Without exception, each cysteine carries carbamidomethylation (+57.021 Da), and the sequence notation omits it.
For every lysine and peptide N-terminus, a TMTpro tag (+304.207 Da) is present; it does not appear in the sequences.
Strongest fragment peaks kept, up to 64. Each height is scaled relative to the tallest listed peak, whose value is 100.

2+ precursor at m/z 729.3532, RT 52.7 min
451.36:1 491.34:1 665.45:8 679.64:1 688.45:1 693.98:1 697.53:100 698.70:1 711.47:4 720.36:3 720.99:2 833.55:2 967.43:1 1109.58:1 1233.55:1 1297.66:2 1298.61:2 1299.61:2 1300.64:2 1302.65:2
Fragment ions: 720.36 prec-H2O++, 1109.58 b6
Suggested sequence: WNVEM(ox)ESSR, probability 0.90
PTMs: oxidation on M5; Error: -1.6 ppm; Source protein: Protein IWS1 homolog (IWS1, Q96ST2); Protein positions: 768-776; Protein's organism: Homo sapiens; Measured neutral mass: 1456.692 Da; Order not fixed by the main ion series: W1-E6, S7-R9

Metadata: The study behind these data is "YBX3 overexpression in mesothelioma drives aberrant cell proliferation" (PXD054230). Sampled organism(s): Homo sapiens. Recorded for this sample: material: cultured cells; extract: OOPS interface (RNA-bound proteins); mixed conditions: mesothelioma patient-derived cell lines 7T, 8T, 13T and healthy primary control cells. Proteins were subjected to digestion with trypsin. How were the spectra acquired? On Orbitrap Fusion Lumos, using CID. Fragment m/z values are accurate only to about 0.5.